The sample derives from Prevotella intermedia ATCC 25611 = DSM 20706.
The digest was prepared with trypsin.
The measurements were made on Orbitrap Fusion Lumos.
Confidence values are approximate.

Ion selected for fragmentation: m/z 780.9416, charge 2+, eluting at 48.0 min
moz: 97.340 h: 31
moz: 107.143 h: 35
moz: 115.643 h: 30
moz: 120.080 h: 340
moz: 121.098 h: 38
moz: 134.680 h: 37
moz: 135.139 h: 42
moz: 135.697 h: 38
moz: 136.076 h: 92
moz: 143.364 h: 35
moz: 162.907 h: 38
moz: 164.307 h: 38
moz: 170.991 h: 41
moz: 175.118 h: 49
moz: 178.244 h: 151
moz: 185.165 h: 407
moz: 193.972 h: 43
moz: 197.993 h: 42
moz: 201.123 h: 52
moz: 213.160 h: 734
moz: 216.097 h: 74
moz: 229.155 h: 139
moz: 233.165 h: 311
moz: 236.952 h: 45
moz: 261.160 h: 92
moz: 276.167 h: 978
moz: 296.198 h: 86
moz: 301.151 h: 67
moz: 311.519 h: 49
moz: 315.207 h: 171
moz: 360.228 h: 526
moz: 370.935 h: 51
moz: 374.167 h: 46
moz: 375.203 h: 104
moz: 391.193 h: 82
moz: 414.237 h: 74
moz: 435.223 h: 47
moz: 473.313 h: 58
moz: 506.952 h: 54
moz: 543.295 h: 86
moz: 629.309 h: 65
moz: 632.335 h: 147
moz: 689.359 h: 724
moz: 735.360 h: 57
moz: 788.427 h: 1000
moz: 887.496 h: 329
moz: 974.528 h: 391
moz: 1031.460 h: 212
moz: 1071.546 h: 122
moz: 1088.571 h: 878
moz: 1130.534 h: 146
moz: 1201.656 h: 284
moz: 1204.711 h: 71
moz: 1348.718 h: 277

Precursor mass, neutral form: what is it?
1559.869 Da. Working: subtract the proton mass 1.00728 from the m/z, then multiply by 2.

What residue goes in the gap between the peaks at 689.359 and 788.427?
Observed difference: 99.068. Matching residue: valine (V). Residue mass: 99.068.

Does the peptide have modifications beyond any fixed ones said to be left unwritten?
None to report.

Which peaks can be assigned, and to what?
y8 = 788.427; y2 = 276.167; y11 = 1088.571; b2 = 213.160; y7 = 689.359; b3 = 360.228; a2 = 185.165; y10 = 974.528; Imm-F = 120.080; y9 = 887.496; int FI-CO = 233.165; y12 = 1201.656; y13 = 1348.718; y6 = 632.335; y11-NH3 = 1071.546; int FIN = 375.203; int FI = 261.160; y3 = 391.193; int INSV = 414.237; int NSV = 301.151; b4 = 473.313; y1 = 175.118; y3-NH3 = 374.167

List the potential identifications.
LVFINSVVGGAIDTR
Conf.: 0.99

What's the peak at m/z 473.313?
The ion b4 accounts for m/z 473.313: the first 4 residues (LVFI), charge 1+.

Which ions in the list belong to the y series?
y1, y2, y3, y6, y7, y8, y9, y10, y11, y12 and y13.

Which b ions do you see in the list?
b2, b3 and b4.

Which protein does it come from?
Elongation factor G (CTM58_04805, A0A2M8TU58), residues 543 to 557 (not unique: other genes encoding it, 2).